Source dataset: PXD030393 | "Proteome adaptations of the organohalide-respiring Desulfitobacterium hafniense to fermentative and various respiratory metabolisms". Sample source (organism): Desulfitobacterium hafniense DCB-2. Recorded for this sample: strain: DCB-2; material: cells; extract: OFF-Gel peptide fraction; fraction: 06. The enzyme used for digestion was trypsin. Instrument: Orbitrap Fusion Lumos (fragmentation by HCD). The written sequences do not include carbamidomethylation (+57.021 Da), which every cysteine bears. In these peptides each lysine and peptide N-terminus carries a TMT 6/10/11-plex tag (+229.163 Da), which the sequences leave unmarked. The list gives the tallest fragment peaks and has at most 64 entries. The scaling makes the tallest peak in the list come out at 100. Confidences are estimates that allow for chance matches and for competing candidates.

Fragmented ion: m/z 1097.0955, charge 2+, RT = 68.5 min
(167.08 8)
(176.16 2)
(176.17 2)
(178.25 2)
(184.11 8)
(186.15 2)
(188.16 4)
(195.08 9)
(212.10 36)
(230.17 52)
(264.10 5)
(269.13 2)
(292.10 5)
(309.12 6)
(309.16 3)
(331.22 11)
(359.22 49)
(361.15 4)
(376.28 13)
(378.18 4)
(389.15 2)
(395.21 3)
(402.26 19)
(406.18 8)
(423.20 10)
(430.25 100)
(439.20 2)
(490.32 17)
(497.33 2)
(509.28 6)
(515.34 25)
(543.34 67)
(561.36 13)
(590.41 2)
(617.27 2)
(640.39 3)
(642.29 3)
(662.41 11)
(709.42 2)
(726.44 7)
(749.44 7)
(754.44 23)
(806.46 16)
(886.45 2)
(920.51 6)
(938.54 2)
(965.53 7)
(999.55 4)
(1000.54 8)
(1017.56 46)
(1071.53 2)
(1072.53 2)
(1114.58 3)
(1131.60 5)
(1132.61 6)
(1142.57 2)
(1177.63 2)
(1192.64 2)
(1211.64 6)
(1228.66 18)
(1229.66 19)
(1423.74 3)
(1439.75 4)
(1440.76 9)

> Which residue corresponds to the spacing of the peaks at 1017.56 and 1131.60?
For a gap of 114.04, the match is asparagine (N), with residue mass 114.04.

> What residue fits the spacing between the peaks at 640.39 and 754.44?
Peak-to-peak difference 114.05; matches asparagine (N), residue mass 114.04.

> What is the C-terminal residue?
K, that is, lysine.

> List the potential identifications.
EALPNPNPNPNGSTANK (confidence 0.99)

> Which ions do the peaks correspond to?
[(376.28, "y1 +K"), (490.32, "y2 +N"), (561.36, "y3 +A"), (662.41, "y4 +T"), (749.44, "y5 +S"), (806.46, "y6 +G"), (920.51, "y7 +N"), (1017.56, "y8 +P"), (509.28, "y8^2"), (1131.60, "y9 +N"), (1228.66, "y10 +P"), (1439.75, "y12 +PN"), (359.22, "b1 +E"), (430.25, "b2 +A"), (543.34, "b3 +L"), (640.39, "b4 +P"), (754.44, "b5 +N"), (965.53, "b7 +PN"), (999.55, "y8-H2O"), (1000.54, "y8-NH3"), (1114.58, "y9-NH3"), (1211.64, "y10-NH3"), (331.22, "a1"), (402.26, "a2"), (515.34, "a3"), (726.44, "a5"), (184.11, "PN-CO internal"), (212.10, "PN internal"), (269.13, "PNG internal"), (309.16, "PNP internal"), (423.20, "PNPN internal"), (230.17, "tag ion"), (1132.61, "y9 13C"), (1229.66, "y10 13C")]

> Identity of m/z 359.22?
mz=359.22; ion=b1; description=the first residue (E), charge 1+

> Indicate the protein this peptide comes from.
Polyribonucleotide nucleotidyltransferase (pnp, B8FR00), residues 702 to 718.